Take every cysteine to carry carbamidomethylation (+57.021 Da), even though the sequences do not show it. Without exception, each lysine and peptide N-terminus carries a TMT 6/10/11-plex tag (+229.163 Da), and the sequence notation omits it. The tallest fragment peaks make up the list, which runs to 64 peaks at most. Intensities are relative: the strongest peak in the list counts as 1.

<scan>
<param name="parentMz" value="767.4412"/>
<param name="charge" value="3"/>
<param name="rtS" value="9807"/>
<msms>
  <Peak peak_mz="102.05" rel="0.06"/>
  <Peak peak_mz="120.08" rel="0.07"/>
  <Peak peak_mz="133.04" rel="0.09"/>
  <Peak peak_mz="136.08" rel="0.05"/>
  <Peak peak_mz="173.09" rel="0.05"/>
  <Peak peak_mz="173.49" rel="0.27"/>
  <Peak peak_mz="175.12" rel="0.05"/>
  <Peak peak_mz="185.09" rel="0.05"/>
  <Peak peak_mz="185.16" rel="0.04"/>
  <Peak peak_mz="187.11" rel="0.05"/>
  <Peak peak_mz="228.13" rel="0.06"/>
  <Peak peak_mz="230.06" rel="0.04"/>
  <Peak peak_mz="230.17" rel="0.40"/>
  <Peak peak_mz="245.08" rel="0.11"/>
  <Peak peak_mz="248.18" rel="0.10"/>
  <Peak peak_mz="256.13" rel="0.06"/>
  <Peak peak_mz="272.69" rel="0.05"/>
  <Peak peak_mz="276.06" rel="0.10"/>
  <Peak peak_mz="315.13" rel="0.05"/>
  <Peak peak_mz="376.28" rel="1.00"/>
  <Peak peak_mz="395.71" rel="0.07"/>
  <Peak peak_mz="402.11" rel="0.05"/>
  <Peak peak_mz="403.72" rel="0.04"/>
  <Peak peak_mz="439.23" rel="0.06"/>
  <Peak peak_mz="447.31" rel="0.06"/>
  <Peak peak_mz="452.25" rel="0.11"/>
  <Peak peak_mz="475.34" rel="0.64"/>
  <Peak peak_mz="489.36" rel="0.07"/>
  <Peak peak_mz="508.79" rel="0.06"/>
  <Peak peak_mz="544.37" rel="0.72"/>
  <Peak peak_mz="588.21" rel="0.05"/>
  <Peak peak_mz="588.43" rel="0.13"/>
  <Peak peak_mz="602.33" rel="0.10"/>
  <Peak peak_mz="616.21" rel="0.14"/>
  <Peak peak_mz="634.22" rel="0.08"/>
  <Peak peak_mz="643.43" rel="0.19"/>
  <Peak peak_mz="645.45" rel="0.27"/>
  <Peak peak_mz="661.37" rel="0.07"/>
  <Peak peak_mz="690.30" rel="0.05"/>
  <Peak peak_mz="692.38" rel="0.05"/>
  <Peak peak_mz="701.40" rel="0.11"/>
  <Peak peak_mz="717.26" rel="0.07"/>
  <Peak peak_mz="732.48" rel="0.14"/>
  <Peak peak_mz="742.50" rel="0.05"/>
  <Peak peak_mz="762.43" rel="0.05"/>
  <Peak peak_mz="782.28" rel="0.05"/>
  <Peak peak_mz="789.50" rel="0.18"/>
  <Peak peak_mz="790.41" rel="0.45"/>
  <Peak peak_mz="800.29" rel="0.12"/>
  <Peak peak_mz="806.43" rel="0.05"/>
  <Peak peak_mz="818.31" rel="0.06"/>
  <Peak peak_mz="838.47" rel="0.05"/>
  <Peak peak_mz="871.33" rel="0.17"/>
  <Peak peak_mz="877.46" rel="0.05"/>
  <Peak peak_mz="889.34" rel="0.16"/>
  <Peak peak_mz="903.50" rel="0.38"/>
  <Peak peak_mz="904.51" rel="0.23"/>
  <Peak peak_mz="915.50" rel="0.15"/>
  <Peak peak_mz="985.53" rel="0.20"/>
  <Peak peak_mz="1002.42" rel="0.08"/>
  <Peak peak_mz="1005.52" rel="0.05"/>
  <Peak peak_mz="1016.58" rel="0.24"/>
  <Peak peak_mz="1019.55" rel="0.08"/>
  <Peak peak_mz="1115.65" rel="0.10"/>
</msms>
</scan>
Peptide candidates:
1. ATSTAELLVQGEEVVPAK	very strong
Molecular formula: C96[13C]8H176N22[15N]2O33; Error: -1.0 ppm; Cleavages seen: 10 of 17; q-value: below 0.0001; Stretches of unproven order: A1-A5, Q10-E13
Assigned peaks:
| m/z | ion |
|---|---|
| 102.05 | immonium E |
| 230.17 | intact tag |
| 272.69 | y3^2 |
| 315.13 | internal QGE |
| 376.28 | y1 |
| 447.31 | y2 |
| 544.37 | y3 |
| 643.43 | y4 |
| 661.37 | b5 |
| 742.50 | y5 |
| 790.41 | b6 |
| 903.50 | b7 |
| 1016.58 | b8 |
| 1115.65 | b9 |
Likely interfering peptide: VYAENAAGLSLPSETSPLVR/3 at m/z 768.42, with y1 175.12, b4 692.38, b5 806.43, b6 877.46, y9 985.53, b8 1005.52

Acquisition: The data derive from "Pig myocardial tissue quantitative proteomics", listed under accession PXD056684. This one is from Sus scrofa domesticus. Digestion was done with trypsin. Note that the data were acquired on Orbitrap Fusion with HCD fragmentation.